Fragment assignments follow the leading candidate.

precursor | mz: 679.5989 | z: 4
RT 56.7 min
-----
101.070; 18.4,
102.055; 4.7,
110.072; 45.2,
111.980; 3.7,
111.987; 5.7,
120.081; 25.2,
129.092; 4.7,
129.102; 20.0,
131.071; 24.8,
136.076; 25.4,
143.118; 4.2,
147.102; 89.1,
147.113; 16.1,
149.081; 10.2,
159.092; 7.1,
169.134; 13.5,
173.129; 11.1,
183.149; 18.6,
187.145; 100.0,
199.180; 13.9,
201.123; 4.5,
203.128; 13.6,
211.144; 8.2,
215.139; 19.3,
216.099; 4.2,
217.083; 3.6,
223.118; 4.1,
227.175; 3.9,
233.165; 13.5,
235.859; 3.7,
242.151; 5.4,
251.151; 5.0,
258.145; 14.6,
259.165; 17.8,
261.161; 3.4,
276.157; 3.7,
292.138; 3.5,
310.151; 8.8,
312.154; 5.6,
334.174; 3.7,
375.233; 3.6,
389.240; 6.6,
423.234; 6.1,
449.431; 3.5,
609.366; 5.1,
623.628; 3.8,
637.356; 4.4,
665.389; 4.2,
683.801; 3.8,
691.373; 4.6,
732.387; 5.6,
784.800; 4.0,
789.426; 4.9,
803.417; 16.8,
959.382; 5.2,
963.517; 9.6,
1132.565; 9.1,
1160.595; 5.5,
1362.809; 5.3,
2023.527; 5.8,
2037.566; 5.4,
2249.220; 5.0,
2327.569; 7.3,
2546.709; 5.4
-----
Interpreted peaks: 147.11 (y1 +K), 276.16 (y2 +E), 389.24 (y3 +L), 665.39 (y5 +YI), 1160.60 (y10), 215.14 (b2 +TI), 637.36 (b6), 129.10 (y1-H2O), 258.15 (y2-H2O), 187.15 (a2), 310.15 (internal ATH), 334.17 (internal GYI), 423.23 (internal IATH), 102.06 (Imm-E), 110.07 (Imm-H), 136.08 (Imm-Y)
Assignment: TIATHLSTLTNDSAEHAMVGYILEK (90%)
Modifications: none
Theoretical neutral mass: 2714.3585 Da
Precursor mass error: +2.9 ppm
Share of listed intensity explained: 38%
Backbone bonds with an ion: 7 of 24
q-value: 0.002
Precursor neutral mass: 2714.366 Da
Residues whose order the peaks leave open: T1-I2, A3-L6, S7-E15, H16-G20, Y21-I22

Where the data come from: Recorded for this sample: organism: Treponema pedis; material: cell pellet. Digest: trypsin. Run on Q Exactive.